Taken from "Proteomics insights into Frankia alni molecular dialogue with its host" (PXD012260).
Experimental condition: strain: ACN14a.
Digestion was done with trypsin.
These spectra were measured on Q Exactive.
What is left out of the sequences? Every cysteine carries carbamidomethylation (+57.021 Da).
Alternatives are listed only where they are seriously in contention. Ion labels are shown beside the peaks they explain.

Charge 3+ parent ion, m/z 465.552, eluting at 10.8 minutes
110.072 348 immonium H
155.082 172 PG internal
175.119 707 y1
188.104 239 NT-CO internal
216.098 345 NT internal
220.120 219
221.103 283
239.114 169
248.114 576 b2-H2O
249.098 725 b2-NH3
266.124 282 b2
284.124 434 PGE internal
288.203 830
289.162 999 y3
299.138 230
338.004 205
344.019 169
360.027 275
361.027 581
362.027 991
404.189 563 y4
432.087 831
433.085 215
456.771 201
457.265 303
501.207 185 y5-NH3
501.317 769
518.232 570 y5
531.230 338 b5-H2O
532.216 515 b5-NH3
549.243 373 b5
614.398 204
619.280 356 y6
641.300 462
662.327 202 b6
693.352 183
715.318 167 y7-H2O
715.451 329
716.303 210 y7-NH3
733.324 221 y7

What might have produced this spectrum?
#1 QHPGEINTNDGGR | 0.99

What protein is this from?
VOC domain-containing protein (FRAAL2068, Q0RP18), residues 92 to 104.

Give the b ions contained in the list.
b2, b5 and b6.